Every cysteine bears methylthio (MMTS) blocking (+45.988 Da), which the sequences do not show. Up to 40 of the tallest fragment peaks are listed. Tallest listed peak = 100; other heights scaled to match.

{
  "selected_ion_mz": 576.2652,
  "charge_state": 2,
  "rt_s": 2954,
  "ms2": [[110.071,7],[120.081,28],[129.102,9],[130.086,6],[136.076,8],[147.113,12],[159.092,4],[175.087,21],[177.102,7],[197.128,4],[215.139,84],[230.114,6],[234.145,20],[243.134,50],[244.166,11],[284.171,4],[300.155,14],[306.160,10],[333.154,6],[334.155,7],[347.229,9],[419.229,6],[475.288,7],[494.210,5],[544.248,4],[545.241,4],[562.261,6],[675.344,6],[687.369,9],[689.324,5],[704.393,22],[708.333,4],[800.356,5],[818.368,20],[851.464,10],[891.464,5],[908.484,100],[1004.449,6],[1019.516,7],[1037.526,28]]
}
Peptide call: FWEEEFHK
Match confidence: 99%
Formula: C56H70N12O15 | Theoretical neutral mass: 1150.5084 Da | Precursor mass error: +6.5 ppm | Backbone bonds with an ion: 5 of 7 | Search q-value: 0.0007 | Measured neutral mass: 1150.516 Da
Matched peaks:
110.071 imm(H)
120.081 imm(F)
129.102 y1-H2O
130.086 y1-NH3
147.113 y1
159.092 imm(W)
284.171 y2
306.160 a2
334.155 b2
689.324 y5
800.356 y6-H2O
818.368 y6
1004.449 y7
Further peaks fit a co-eluting peptide: LEGFQTQISK/2 at m/z 575.81, with y2 234.145, b2 243.134, b3 300.155, y3 347.229, y4 475.288, y6 704.393, y7 851.464, y8 908.484, y9 1037.526

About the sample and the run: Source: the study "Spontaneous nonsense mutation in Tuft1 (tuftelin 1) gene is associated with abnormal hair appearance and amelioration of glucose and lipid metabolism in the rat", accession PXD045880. Sample origin: Rattus norvegicus. Proteins were proteolysed with trypsin. Acquisition: HCD on Orbitrap Exploris 480.